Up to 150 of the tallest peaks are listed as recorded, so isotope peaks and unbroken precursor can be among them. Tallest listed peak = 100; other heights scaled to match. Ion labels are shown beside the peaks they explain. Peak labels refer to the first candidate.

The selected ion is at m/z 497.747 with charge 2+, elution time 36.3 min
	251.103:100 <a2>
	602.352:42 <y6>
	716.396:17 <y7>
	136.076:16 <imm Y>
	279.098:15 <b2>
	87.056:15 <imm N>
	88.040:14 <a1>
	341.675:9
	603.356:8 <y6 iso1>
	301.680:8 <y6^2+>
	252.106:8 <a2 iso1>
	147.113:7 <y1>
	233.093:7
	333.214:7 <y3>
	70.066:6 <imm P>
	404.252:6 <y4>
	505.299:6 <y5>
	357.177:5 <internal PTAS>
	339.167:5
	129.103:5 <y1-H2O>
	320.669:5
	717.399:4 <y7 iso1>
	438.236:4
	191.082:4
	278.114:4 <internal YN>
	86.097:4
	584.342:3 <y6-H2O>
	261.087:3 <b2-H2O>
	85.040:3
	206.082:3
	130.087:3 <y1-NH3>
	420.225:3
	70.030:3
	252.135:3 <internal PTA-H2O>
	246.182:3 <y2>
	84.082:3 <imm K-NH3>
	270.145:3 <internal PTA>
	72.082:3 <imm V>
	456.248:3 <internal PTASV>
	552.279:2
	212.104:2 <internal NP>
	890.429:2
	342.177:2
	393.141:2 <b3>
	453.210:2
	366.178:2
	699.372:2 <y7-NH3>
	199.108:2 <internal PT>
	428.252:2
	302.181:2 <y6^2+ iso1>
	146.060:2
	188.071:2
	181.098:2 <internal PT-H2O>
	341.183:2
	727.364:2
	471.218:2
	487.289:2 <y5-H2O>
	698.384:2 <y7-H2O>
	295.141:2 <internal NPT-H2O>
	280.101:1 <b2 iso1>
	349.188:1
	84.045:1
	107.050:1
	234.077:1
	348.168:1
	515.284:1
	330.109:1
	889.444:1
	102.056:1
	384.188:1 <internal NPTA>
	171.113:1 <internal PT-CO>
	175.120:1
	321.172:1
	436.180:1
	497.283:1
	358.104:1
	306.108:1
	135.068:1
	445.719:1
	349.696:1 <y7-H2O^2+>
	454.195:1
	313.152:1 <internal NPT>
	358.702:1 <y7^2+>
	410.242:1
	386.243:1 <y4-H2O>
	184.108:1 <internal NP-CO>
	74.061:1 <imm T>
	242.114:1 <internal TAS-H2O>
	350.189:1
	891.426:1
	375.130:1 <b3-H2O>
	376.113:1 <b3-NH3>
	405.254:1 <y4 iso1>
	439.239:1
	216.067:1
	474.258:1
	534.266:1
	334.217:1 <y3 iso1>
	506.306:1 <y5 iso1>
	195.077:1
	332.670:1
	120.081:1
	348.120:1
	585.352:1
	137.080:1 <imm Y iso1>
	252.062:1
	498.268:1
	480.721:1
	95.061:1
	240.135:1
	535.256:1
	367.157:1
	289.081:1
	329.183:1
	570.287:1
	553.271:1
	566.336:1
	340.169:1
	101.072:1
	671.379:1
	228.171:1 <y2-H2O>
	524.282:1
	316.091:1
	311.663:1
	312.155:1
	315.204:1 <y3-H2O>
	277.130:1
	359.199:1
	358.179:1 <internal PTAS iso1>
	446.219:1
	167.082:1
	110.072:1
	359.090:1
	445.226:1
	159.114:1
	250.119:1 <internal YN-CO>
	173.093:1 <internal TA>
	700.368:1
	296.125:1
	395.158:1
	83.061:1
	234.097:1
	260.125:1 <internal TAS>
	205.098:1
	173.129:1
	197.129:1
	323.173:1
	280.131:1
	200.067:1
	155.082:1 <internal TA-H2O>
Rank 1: DYNPTASVK
How sure: 99%
Mods: none | Chemical formula: C43H67N11O16 | Share of listed intensity explained: 75% | Bonds covered: 7 of 8 | Source protein: Hexokinase-1 (Hk1, P17710) | Location: 110-118 | Taxon: Mus musculus | Measured neutral mass: 993.479 Da

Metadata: The study covers Homo sapiens and Mus musculus. Experimental condition: material: cortex; genotype: wild type; treatment: immunoprecipitation with anti-CUL3; time: adult; extract: immunoprecipitate. The protein sample was treated with trypsin for digestion. Setup: Q Exactive, HCD.